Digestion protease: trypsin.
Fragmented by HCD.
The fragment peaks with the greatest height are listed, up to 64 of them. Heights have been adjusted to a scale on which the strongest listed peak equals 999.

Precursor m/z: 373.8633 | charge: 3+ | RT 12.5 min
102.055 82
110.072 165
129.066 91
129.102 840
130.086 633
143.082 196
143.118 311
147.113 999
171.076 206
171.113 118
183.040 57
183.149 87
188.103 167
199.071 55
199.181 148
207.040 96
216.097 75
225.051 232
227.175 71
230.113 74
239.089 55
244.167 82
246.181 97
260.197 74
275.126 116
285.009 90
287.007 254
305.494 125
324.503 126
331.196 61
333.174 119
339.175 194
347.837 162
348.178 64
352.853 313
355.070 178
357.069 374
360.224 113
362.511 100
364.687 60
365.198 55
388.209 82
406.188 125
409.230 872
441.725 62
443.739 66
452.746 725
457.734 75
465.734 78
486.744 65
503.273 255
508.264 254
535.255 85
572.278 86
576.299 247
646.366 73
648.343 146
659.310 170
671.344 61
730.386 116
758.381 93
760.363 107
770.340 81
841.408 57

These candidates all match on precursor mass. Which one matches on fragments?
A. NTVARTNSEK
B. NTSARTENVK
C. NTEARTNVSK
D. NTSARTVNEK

Best fit: B

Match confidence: 99%
Fragment ions:
mz,ion
102.055,Imm-E
129.102,y1-H2O
130.086,y1-NH3
147.113,y1
188.103,a2
199.071,b2-NH3
216.097,b2
246.181,y2
360.224,y3
365.198,y6-NH3++
409.230,y7++
443.739,y8-H2O++
452.746,y8++
503.273,y9++
760.363,b7